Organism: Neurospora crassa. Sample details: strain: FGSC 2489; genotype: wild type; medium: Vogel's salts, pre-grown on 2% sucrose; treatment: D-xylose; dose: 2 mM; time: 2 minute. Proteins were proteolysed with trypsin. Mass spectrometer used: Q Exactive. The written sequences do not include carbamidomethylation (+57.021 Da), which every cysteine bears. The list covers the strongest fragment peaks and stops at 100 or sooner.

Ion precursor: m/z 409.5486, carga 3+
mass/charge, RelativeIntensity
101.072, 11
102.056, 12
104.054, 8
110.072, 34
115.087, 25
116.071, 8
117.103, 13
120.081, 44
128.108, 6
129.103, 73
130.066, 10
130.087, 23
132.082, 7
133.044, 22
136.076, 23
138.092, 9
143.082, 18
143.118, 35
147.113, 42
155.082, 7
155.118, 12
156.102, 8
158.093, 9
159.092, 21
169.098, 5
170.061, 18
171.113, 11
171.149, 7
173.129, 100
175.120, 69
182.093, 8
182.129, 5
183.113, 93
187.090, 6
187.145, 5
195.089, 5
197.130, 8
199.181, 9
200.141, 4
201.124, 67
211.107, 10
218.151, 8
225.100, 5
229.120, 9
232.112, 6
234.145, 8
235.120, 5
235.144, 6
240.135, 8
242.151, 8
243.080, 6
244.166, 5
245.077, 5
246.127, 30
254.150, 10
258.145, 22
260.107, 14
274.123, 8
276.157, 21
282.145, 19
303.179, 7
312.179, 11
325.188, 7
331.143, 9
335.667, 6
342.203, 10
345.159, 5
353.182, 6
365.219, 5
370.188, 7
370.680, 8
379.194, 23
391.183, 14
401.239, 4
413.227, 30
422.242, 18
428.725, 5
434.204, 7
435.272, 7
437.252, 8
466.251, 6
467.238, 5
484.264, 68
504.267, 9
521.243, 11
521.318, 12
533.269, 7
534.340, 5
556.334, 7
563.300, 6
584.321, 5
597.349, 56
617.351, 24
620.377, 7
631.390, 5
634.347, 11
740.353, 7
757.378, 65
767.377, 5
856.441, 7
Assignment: EVAAVCLATHR, 0.99
Modified residues: only the fixed ones
Molecular formula: C51H87N17O16S
Calculated mass: 1225.6237 Da
Intensity explained: 35%
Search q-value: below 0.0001
Neutral mass: 1225.624 Da
Residues whose order the peaks leave open: E1-V2
Annotation: a1 at 102.06 | immonium H at 110.07 | immonium C(cam) at 133.04 | y1-NH3 at 158.09 | y1 at 175.12 | a2 at 201.12 | b2-H2O at 211.11 | b2 at 229.12 | internal-VAA at 242.15 | b3-H2O at 282.15 | y2 at 312.18 | internal-AVC at 331.14 | internal-CLA at 345.16 | b4-H2O at 353.18 | y6-H2O^2+ at 370.19 | y6-NH3^2+ at 370.68 | y6^2+ at 379.19 | y3 at 413.23 | y7^2+ at 428.73 | y4-H2O at 466.25 | y4-NH3 at 467.24 | y4 at 484.26 | y5 at 597.35 | y6-NH3 at 740.35 | y6 at 757.38 | y7 at 856.44